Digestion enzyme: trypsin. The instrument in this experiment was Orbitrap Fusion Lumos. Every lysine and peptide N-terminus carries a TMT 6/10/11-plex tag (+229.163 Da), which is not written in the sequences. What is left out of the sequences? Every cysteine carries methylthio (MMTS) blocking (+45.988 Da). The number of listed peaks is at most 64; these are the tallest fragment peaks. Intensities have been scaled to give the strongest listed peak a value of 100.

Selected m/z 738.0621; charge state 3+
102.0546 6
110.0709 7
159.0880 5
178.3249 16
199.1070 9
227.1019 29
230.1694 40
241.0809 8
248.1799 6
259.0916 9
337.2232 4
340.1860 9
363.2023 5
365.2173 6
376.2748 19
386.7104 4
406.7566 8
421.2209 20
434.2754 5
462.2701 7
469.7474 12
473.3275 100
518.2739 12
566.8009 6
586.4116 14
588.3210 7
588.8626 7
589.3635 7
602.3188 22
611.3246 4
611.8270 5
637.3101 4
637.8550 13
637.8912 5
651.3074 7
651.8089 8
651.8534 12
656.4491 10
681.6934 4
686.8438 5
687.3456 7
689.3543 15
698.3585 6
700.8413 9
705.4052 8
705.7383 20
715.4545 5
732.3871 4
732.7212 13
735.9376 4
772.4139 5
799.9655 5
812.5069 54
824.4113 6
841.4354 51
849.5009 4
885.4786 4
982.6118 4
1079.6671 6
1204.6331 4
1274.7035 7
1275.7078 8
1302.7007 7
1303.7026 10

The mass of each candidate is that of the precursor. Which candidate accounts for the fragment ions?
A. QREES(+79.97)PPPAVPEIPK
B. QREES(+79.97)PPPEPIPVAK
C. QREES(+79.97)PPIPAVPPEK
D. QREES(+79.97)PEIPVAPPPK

Option A. How many b and y ions match? 13 for A, 6 for B, 5 for C and 5 for D.

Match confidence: very high
Fragment assignments: 102.0546 is imm(E) | 199.1070 is internal PE-CO | 227.1019 is internal PE | 230.1694 is cleaved tag | 241.0809 is internal EE-H2O | 259.0916 is internal EE | 340.1860 is internal PEI | 363.2023 is internal PPPA | 365.2173 is internal PPAV | 376.2748 is y1 | 386.7104 is b4++ | 406.7566 is y5++ | 421.2209 is b5-H3PO4++ | 462.2701 is internal PPPAV | 469.7474 is b6-H3PO4++ | 473.3275 is y2 | 518.2739 is b7-H3PO4++ | 566.8009 is b8-H3PO4++ | 586.4116 is y3 | 588.8626 is y9++ | 589.3635 is y9++ M+1 | 602.3188 is b9-H3PO4++ | 651.3074 is b9++ | 651.8089 is b9++ M+1 | 651.8534 is b10-H3PO4++ | 700.8413 is b10++ | 705.4052 is parent-H3PO4+++ | 715.4545 is y4 | 732.3871 is parent-NH3+++ | 772.4139 is b4 | 812.5069 is y5 | 841.4354 is b5-H3PO4 | 982.6118 is y7 | 1079.6671 is y8 | 1302.7007 is b10-H3PO4 | 1303.7026 is b10-H3PO4 M+1